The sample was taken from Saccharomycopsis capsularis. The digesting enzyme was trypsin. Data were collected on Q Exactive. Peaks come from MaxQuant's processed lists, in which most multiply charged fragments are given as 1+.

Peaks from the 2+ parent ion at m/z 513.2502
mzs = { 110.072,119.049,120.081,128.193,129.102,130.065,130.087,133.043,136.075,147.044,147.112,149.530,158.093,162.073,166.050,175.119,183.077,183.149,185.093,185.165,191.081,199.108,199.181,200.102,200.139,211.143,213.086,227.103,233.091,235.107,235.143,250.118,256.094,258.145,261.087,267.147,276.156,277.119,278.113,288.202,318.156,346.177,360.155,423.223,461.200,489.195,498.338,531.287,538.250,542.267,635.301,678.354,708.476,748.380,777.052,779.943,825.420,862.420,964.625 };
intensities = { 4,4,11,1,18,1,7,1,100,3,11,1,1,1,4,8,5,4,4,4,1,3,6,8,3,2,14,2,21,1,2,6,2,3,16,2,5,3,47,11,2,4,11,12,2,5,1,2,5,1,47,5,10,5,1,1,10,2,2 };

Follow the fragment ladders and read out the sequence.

For the precursor at m/z 513.2502 in charge state 2+, the neutral mass is 1024.486 Da.

y series, C-terminal end first, starting from the mass of water plus a proton (19.018):
y1 147.112: +128.094 = K
y2 276.156: +129.044 = E
y3 423.223: +147.067 = F
y4 538.250: +115.027 = D
y5 635.301: +97.051 = P
y6 748.380: +113.079 = L/I
y7 862.420: +114.040 = N
Remainder from the last y ion to MH+: 163.07 = Y

Match = YNIPDFEK, mass (calc.) = 1024.487 Da. The mass differences alone cannot distinguish L from I.

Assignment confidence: 99%
Explained peaks:
Imm-F 120.081
y1-H2O 129.102
y1-NH3 130.087
Imm-Y 136.075
y1 147.112
internal-IP-CO 183.149
internal-PD-CO 185.093
internal-IP 211.143
internal-PD 213.086
a2 250.118
y2-H2O 258.145
b2-NH3 261.087
y2 276.156
internal-FE 277.119
b2 278.113
y5++ 318.156
internal-PDF 360.155
y3 423.223
internal-PDFE 489.195
y4 538.250
y5 635.301
y6 748.380
y7 862.420